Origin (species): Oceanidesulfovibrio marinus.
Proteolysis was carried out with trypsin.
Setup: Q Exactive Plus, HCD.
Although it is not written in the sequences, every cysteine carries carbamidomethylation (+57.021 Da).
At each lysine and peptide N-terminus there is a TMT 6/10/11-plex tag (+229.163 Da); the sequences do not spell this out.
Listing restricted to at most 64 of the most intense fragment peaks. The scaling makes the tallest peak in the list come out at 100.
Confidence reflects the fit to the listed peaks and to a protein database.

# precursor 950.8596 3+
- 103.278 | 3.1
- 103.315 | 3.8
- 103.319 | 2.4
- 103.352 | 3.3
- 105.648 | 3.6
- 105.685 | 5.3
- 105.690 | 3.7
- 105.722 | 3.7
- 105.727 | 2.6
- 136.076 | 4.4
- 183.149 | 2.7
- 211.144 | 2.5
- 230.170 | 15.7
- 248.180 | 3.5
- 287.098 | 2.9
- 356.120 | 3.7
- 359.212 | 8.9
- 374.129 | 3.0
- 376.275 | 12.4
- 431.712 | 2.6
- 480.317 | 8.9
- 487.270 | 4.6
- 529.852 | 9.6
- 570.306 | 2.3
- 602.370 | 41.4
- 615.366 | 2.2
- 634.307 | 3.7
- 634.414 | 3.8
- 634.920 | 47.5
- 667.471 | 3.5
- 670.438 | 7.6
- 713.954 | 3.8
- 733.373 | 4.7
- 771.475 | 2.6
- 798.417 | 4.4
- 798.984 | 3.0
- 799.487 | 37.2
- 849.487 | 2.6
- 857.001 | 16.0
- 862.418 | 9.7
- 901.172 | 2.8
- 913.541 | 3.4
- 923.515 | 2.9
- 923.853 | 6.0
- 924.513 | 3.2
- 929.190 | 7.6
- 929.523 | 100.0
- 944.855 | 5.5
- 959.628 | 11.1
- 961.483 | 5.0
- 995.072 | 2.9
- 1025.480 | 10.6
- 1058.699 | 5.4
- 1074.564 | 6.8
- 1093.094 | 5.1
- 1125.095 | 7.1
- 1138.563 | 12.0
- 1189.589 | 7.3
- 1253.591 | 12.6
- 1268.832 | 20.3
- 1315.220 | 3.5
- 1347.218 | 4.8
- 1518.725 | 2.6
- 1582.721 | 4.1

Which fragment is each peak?
* 929.52 = parent-CH4SO+++
* 634.92 = y7++
* 602.37 = y3
* 799.49 = y11++
* 1268.83 = y7
* 857.00 = y12++
* 230.17 = whole tag
* 1253.59 = b8
* 376.28 = y1
* 1138.56 = b7
* 959.63 = y4
* 1025.48 = b6
* 862.42 = b5
* 529.85 = y5++
* 480.32 = y4++
* 359.21 = b1
* 670.44 = y8++
* 1189.59 = b8-CH4SO
* 1125.10 = b16++
* 1074.56 = b7-CH4SO
* 944.86 = parent-H2O+++
* 1058.70 = y5
* 961.48 = b6-CH4SO
* 733.37 = b4
* 487.27 = b2
* 136.08 = imm Y
* 798.42 = b5-CH4SO
* 1582.72 = b12
* 713.95 = y9++
* 634.31 = b3
* 667.47 = internal PIVK
* 913.54 = y13++
* 374.13 = internal N[+0.9840]GNS
* 287.10 = internal N[+0.9840]GN
* 995.07 = y14++
* 183.15 = internal PI-CO
* 1518.73 = b12-CH4SO
* 211.14 = internal PI
* 570.31 = b3-CH4SO

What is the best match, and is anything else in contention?
EQM[+15.9949]VEYLN[+0.9840]GNSAPIVKPEK
Probability: 0.99

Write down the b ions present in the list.
b1, b2, b3, b4, b5, b6, b7, b8, b12 and b16.